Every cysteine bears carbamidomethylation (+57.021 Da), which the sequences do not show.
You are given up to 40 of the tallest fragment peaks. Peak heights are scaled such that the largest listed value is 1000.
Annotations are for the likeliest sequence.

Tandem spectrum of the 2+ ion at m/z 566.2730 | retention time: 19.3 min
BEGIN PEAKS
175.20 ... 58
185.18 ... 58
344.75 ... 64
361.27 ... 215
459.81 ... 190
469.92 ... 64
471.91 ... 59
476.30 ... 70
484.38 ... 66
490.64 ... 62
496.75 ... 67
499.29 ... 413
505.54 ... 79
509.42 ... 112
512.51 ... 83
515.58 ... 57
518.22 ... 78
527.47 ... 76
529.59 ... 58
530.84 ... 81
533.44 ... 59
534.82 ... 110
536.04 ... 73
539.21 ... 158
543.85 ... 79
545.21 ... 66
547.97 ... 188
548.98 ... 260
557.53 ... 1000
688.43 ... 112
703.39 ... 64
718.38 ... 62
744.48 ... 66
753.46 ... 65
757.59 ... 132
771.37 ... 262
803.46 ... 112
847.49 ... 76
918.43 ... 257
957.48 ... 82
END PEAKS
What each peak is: 175.20 is y1, 361.27 is y3, 476.30 is y4, 509.42 is b4-H2O, 527.47 is b4, 557.53 is p-H2O^2+, 718.38 is y6, 753.46 is b6-H2O, 771.37 is b6, 847.49 is y7, 957.48 is b8
Possible peptides:
#1 QREIEDGER - near certain, 99%
Modified residues: none; Calculated monoisotopic mass: 1130.5316 Da; Precursor error: -0.1 ppm; Intensity explained: 39%; Bond coverage: 6 of 8; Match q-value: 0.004; Order taken from the database: Q1-R2, G7-E8

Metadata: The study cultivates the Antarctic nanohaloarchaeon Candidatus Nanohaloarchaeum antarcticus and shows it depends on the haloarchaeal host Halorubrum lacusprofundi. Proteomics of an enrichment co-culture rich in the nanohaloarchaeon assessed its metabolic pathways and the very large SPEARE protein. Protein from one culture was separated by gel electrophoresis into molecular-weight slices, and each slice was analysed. Sample details: run type: fraction series; organism: Candidatus Nanohaloarchaeum antarcticus with Halorubrum lacusprofundi (enrichment co-culture); material: cells (whole cell protein extract); extract: SDS-PAGE gel slice, in-gel trypsin digest; fraction: gel slice 95-175 kDa. The protease used was trypsin. Instrument: Orbitrap Fusion Lumos. Low-resolution MS/MS; allow 0.5 m/z on fragment masses.